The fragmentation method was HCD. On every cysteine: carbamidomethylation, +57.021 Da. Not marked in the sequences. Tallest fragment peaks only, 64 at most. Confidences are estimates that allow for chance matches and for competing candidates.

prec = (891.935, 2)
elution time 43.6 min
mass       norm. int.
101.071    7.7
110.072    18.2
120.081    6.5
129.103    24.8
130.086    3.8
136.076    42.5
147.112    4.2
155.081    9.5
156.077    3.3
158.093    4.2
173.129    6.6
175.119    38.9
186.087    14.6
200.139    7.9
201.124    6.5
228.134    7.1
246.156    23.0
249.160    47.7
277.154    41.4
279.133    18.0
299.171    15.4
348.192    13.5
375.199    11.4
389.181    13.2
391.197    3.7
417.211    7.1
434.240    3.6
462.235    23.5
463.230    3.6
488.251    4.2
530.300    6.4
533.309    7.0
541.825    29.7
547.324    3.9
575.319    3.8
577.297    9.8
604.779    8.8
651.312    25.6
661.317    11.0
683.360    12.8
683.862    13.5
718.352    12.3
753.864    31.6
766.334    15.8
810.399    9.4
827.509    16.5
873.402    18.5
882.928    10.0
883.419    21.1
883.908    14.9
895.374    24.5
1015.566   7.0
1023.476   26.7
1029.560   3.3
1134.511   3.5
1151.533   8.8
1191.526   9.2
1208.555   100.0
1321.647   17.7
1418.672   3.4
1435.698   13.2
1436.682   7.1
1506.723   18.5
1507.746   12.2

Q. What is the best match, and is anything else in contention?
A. YLANIGQKEDFEEAR
Confidence: 0.99

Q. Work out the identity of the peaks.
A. [(101.071, "Imm-Q"), (120.081, "Imm-F"), (136.076, "Imm-Y"), (158.093, "y1-NH3"), (175.119, "y1"), (186.087, "int(AN)"), (200.139, "int(NI-CO)"), (228.134, "int(NI)"), (246.156, "y2"), (249.160, "a2"), (277.154, "b2"), (299.171, "int(LAN)"), (348.192, "b3"), (375.199, "y3"), (434.240, "a4"), (462.235, "b4"), (547.324, "a5"), (575.319, "b5"), (604.779, "y10^2"), (651.312, "y5"), (661.317, "y11^2"), (718.352, "y12^2"), (753.864, "y13^2"), (766.334, "y6"), (810.399, "y14^2"), (882.928, "p-H2O^2"), (883.419, "p-NH3^2"), (895.374, "y7"), (1023.476, "y8"), (1134.511, "y9-NH3"), (1151.533, "y9"), (1191.526, "y10-NH3"), (1208.555, "y10"), (1321.647, "y11"), (1418.672, "y12-NH3"), (1435.698, "y12"), (1506.723, "y13")]

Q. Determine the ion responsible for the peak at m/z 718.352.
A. Peak m/z 718.352 -> y12^2: the last 12 residues (NIGQKEDFEEAR), charge 2+.

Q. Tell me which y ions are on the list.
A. y1, y2, y3, y5, y6, y7, y8, y9, y10, y11, y12, y13 and y14.

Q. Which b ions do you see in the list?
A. b2, b3, b4 and b5.

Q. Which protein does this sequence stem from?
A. Argininosuccinate synthase (ASS1, P00966), residues 34 to 48.